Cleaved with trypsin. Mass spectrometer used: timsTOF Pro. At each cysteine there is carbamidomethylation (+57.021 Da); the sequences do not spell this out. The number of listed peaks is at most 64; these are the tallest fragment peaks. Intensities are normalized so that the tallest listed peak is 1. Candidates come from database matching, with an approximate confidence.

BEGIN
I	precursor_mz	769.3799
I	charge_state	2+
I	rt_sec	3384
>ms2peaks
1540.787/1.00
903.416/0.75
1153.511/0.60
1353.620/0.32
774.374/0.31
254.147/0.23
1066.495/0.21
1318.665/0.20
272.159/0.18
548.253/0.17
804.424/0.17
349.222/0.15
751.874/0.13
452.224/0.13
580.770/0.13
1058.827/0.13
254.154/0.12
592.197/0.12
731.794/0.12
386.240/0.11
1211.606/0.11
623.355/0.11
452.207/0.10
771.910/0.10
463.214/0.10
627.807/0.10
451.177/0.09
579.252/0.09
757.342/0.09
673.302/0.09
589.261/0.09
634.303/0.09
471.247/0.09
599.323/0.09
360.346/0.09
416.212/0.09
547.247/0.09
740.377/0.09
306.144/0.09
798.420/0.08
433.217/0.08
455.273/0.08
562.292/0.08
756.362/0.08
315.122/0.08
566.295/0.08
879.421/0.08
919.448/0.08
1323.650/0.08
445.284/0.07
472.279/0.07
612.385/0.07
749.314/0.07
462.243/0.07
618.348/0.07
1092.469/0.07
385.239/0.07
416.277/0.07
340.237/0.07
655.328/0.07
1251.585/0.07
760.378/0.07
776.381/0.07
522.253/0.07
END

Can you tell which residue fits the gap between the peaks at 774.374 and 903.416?
It works out to 129.042, which fits glutamate (E) (residue mass 129.043).

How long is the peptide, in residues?
Residue count: 13.

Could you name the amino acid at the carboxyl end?
R = arginine.

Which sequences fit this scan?
ALSLSYENLDQER (prob. 99%)

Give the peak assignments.
- 254.147: b_3-18
- 272.159: b_3
- 385.239: b_4
- 452.207: y_7(2+)
- 472.279: b_5
- 547.247: y_4
- 756.362: y_6-18
- 757.342: y_6-17
- 760.378: precursor-18(2+)
- 774.374: y_6
- 903.416: y_7
- 1066.495: y_8
- 1153.511: y_9
- 1353.620: y_11

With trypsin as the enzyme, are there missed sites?
None were missed.